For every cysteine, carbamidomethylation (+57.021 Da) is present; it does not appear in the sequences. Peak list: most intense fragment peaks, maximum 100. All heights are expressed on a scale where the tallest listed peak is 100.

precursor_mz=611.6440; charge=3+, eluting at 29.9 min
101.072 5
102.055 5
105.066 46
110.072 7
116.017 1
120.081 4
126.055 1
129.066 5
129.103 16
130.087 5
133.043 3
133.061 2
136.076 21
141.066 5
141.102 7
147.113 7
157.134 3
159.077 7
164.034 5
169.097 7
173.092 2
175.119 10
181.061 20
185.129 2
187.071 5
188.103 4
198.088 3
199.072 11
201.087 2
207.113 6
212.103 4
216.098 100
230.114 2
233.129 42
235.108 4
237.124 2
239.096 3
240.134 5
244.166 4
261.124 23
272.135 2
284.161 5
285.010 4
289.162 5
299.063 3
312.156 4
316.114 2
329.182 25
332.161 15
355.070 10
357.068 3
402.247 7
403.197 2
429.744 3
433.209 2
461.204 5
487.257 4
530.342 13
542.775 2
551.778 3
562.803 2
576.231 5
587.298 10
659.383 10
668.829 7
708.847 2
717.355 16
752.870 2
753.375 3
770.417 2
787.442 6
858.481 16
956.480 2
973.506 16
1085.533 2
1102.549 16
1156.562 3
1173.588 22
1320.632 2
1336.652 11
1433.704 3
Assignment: SQLAPYAEDAQEKLNR
Confidence in the match: 99%
Close rivals: n/a
Calculated mass: 1831.9064 Da; Intensity explained: 74%; Cleavages seen: 14 of 15; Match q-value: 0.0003; Protein match: Apolipoprotein A-IV (APOA4, F6RZ27); Location: 224-239; Observed mass: 1831.910 Da
Marked peaks:
* 175.119 = y1
* 289.162 = y2
* 402.247 = y3
* 530.342 = y4
* 659.383 = y5
* 787.442 = y6
* 858.481 = y7
* 429.744 = y7++
* 973.506 = y8
* 487.257 = y8++
* 1102.549 = y9
* 551.778 = y9++
* 1173.588 = y10
* 587.298 = y10++
* 1336.652 = y11
* 668.829 = y11++
* 1433.704 = y12
* 717.355 = y12++
* 752.870 = y13++
* 216.098 = b2
* 329.182 = b3
* 272.135 = y2-NH3
* 770.417 = y6-NH3
* 956.480 = y8-NH3
* 1085.533 = y9-NH3
* 542.775 = y9-H2O++
* 1156.562 = y10-NH3
* 708.847 = y12-NH3++
* 198.088 = b2-H2O
* 199.072 = b2-NH3
* 312.156 = b3-NH3
* 188.103 = a2
* 141.102 = internal AP-CO
* 157.134 = internal LA-CO
* 159.077 = internal DA-CO
* 169.097 = internal AP
* 173.092 = internal AE-CO
* 185.129 = internal LA
* 187.071 = internal DA
* 201.087 = internal AE
* 207.113 = internal YA-CO
* 233.129 = internal PY-CO
* 235.108 = internal YA
* 261.124 = internal PY
* 316.114 = internal AED
* 332.161 = internal APY
* 403.197 = internal APYA
* 461.204 = internal PYAE
* 576.231 = internal PYAED
* 101.072 = imm. Q
* 102.055 = imm. E
* 136.076 = imm. Y
* 753.375 = y13++ iso1

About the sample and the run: organism=Equus caballus. Sample details: material: synovial fluid; extract: native (no depletion). The digest was prepared with trypsin. For these measurements the instrument was Q Exactive.